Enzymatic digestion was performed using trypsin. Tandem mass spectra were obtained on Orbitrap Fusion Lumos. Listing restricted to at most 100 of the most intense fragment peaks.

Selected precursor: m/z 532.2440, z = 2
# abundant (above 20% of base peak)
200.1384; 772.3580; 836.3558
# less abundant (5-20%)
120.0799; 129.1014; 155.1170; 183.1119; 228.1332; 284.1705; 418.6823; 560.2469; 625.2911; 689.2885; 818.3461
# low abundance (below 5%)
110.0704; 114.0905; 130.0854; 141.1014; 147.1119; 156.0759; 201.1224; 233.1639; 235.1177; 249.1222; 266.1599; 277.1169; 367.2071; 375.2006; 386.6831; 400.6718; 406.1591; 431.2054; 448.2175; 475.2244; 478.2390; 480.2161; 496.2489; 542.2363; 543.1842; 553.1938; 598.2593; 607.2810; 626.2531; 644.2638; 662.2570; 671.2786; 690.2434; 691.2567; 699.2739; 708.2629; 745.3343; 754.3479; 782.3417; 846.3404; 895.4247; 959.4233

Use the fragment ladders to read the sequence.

Charge 2+ and m/z 532.2440 put the neutral mass of the precursor at 1062.473 Da.

y ladder as read from the C-terminus, with water plus a proton (19.018) as the base:
y1 147.1119: +128.0941 = K
y2 284.1705: +137.0586 = H
y3 431.2054: +147.0349 = M(+15.99)
y4 560.2469: +129.0415 = E
y5 689.2885: +129.0416 = E
y6 836.3558: +147.0673 = F
The whole peptide (MH+) lies 227.12 above the last y ion, matching a gap that may be A + R, or L/I + N, or Q + V (this step gives no order)

b series, reading in from the N-terminus, initial value a proton (1.007):
b2 228.1332: +227.1259 = a gap that may be A + R, or L/I + N, or Q + V (this step gives no order)
b3 375.2006: +147.0674 = F

Together the steps give <227.1259>FEEM(ox)HK, with each open stretch written as its mass.

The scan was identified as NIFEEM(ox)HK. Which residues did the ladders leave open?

The gap of 227.1259 is NI, calculated 227.127.
Calculated mass 1062.480 Da; observed 1062.473 Da.

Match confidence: 0.99
Fragment assignments: 110.07 is imm(H), 120.08 is imm(F), 129.10 is y1-H2O, 130.09 is y1-NH3, 147.11 is y1, 200.14 is a2, 228.13 is b2, 249.12 is internal-FE-CO, 266.16 is y2-H2O, 277.12 is internal-FE, 284.17 is y2, 367.21 is y3-CH4SO, 375.20 is b3, 386.68 is y6-CH4SO++, 406.16 is internal-FEE, 418.68 is y6++, 431.21 is y3, 475.22 is y7++, 496.25 is y4-CH4SO, 542.24 is y4-H2O, 543.18 is internal-EEM(ox)H, 553.19 is internal-FEEM(ox), 560.25 is y4, 625.29 is y5-CH4SO, 671.28 is y5-H2O, 689.29 is y5, 772.36 is y6-CH4SO, 818.35 is y6-H2O, 836.36 is y6